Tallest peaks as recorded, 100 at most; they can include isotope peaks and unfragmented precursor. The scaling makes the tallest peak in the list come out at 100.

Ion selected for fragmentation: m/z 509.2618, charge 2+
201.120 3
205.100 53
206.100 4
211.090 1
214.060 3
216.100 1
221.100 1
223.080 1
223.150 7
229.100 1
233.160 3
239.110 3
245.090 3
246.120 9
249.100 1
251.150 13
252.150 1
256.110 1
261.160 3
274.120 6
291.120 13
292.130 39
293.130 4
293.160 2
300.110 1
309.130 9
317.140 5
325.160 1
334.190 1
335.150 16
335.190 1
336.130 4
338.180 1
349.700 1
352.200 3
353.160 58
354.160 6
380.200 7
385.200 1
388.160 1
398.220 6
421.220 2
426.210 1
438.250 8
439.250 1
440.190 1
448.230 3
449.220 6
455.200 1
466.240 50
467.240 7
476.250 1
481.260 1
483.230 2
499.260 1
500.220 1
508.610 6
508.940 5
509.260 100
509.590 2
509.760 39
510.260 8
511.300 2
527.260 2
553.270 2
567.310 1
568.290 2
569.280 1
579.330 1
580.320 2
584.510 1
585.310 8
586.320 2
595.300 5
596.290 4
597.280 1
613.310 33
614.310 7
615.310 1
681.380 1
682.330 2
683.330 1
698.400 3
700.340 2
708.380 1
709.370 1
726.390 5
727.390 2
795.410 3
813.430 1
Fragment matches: 205.10: y1 | 292.13: y2 | 216.10: b2 | 353.16: b3 | 466.24: b4 | 613.31: b5 | 726.39: b6 | 813.43: b7 | 274.12: y2-H2O | 335.15: b3-H2O | 336.13: b3-NH3 | 448.23: b4-H2O | 449.22: b4-NH3 | 595.30: b5-H2O | 596.29: b5-NH3 | 708.38: b6-H2O | 709.37: b6-NH3 | 795.41: b7-H2O | 398.22: b7-H2O++ | 325.16: a3 | 438.25: a4 | 698.40: a6 | 509.26: parent++ | 251.15: internal HI | 261.16: internal IF | 334.19: internal THI-H2O | 352.20: internal THI | 354.16: b3 isotope | 439.25: a4 isotope | 467.24: b4 isotope | 509.76: parent++ isotope | 510.26: parent++ 2nd isotope | 614.31: b5 isotope | 615.31: b5 2nd isotope | 727.39: b6 isotope
Peptide call: NTHIFISW
Est. probability: 0.99
Other contenders: -
PTMs: none
Formula: C49H68N12O12
Calculated monoisotopic mass: 1016.5080 Da
Mass error: +1.1 ppm
Matched intensity: 78%
Cleavages seen: 6 of 7
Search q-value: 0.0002
Cleavage: one end was not made by the enzyme

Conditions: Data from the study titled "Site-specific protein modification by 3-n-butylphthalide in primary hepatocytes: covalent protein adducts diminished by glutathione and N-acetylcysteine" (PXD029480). Source organism: Rattus norvegicus. For digestion, trypsin was used. The instrument in this experiment was Q Exactive HF-X.